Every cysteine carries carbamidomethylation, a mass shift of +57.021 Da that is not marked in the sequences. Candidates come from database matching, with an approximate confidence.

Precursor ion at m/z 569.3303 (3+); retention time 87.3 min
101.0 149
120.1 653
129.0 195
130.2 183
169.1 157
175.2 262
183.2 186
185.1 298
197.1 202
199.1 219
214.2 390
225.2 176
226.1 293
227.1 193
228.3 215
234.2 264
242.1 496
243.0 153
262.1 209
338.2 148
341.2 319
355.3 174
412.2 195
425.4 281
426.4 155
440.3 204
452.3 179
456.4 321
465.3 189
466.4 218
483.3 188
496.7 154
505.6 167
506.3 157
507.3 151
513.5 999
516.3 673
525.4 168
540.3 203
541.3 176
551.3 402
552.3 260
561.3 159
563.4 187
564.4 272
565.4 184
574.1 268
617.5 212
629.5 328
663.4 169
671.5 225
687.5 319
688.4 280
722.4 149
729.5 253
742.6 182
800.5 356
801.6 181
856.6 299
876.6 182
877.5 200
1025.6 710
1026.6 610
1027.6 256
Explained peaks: 175.2 = y1, 425.4 = y3, 540.3 = y4, 687.5 = y5, 800.5 = y6, 1025.6 = y8, 513.5 = y8^2, 242.1 = b2, 355.3 = b3, 483.3 = b4, 225.2 = b2-NH3, 564.4 = b5-H2O, 214.2 = a2, 120.1 = imm(F), 801.6 = y6 13C
Leading candidate: QILQVVPQLFDLHR
Estimated confidence: 99%
Other contenders: none
Precursor mass error: +0.9 ppm
Bonds covered: 9 of 13
Protein: U3 small nucleolar RNA-associated protein 6 protein (TGME49_253520, S8GIZ1)
Stretches of unproven order: Q1-I2, P7-Q8, L12-H13

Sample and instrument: Sample source (organism): Toxoplasma gondii. Digestion protease: trypsin. The instrument used was Orbitrap Eclipse. Fragment tolerance: 0.5 m/z.